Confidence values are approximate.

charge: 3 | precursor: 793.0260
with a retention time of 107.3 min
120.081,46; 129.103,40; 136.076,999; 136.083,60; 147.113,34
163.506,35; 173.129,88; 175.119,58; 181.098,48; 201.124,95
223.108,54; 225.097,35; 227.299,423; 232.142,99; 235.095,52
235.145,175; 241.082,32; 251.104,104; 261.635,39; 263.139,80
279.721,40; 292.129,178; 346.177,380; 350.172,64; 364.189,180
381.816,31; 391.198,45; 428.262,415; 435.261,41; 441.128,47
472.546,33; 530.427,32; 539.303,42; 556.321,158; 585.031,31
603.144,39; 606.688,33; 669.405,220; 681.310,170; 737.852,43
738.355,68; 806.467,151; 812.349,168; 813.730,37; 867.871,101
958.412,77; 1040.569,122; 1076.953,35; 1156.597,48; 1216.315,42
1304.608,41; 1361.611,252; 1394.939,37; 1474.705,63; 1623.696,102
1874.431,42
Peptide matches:
#1 LSYVYQC[Methylthio]IGC[Methylthio]DSFHLQPVGR (99%)
PTMs: methylthio (MMTS) blocking on C7 and methylthio (MMTS) blocking on C10 | Formula: C104H157N27O29S4 | Calculated monoisotopic mass: 2376.0523 Da | Precursor mass error: +1.6 ppm | Share of listed intensity explained: 76% | Bonds covered: 12 of 19 | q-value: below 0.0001 | Measured neutral mass: 2376.056 Da | Order not shown by the fragments: L1-S2, V4-Q6, G9-D11, S12-F13, P17-V18
Matched peaks: 175.119 (y1) | 232.142 (y2) | 428.262 (y4) | 556.321 (y5) | 669.405 (y6) | 806.467 (y7) | 1040.569 (y9) | 1361.611 (y12) | 681.310 (y12++) | 1474.705 (y13) | 737.852 (y13++) | 1623.696 (y14) | 812.349 (y14++) | 201.124 (b2) | 364.189 (b3) | 867.871 (y15-NH3++) | 346.177 (b3-H2O) | 173.129 (a2) | 223.108 (internal-SY-CO) | 235.145 (internal-YV-CO) | 251.104 (internal-SY) | 263.139 (internal-YV) | 292.129 (internal-YQ) | 350.172 (internal-SYV) | 391.198 (internal-VYQ) | 441.128 (internal-YQC[Methylthio]) | 120.081 (F immonium) | 136.076 (Y immonium) | 738.355 (y13++ isotope)

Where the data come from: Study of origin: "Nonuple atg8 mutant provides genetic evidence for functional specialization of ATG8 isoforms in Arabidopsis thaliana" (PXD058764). The sample was prepared from Arabidopsis thaliana. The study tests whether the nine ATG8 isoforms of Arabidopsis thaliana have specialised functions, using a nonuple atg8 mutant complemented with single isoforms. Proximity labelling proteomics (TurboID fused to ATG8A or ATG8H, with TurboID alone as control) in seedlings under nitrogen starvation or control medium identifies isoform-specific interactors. The sample: strain: Col-0; material: seedlings, 7-day-old; extract: streptavidin pull-down of biotinylated proteins, on-bead trypsin digest. The peptides come from proteins digested with trypsin. Fragmentation: HCD; instrument: Orbitrap Exploris 480.